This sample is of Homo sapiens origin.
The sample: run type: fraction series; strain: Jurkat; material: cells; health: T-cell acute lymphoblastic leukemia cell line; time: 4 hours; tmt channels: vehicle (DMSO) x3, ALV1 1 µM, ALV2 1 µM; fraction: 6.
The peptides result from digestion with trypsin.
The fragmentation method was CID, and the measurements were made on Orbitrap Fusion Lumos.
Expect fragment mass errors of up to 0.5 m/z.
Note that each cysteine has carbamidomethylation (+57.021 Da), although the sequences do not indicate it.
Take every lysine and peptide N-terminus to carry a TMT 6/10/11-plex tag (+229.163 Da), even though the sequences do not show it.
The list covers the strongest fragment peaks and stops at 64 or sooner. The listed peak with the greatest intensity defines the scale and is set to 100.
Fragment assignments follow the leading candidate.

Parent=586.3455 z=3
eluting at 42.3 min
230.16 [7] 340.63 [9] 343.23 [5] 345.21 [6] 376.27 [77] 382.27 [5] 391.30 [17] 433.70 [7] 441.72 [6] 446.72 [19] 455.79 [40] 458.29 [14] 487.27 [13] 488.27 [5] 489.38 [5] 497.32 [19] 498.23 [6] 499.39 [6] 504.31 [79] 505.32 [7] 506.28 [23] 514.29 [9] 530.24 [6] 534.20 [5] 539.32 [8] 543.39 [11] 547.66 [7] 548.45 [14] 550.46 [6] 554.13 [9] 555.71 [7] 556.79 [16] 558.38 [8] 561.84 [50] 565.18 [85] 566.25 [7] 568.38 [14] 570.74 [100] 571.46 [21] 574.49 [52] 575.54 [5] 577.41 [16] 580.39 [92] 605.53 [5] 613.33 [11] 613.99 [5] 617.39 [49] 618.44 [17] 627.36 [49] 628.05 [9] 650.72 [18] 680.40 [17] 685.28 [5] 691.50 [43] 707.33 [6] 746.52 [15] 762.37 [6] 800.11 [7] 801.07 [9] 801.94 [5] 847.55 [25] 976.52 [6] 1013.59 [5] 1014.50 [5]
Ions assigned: 376.27 y1, 504.31 y2, 617.39 y3, 746.52 y4, 847.55 y5, 976.52 y6, 539.32 y7^2+, 543.39 b3, 680.40 b4, 340.63 b4^2+, 391.30 b5^2+, 455.79 b6^2+, 506.28 b7^2+, 570.74 b8^2+, 627.36 b9^2+, 691.50 b10^2+, 487.27 y2-NH3, 530.24 y7-H2O^2+, 382.27 b5-H2O^2+, 446.72 b6-H2O^2+, 497.32 b7-H2O^2+, 561.84 b8-H2O^2+, 580.39 precursor-H2O^3+, 488.27 y2-NH3 M+1, 505.32 y2 M+1, 618.44 y3 M+1
Potential peptides:
- TVLHTETEIQK | 0.99
Modified residues: only the fixed ones
Calculated monoisotopic mass: 1756.0136 Da
Mass error: +0.6 ppm
Share of listed intensity explained: 65%
Source protein: Guanine nucleotide exchange protein SMCR8 (SMCR8, Q8TEV9)
Taxon: Homo sapiens
Observed mass: 1756.015 Da
Stretches of unproven order: T1-L3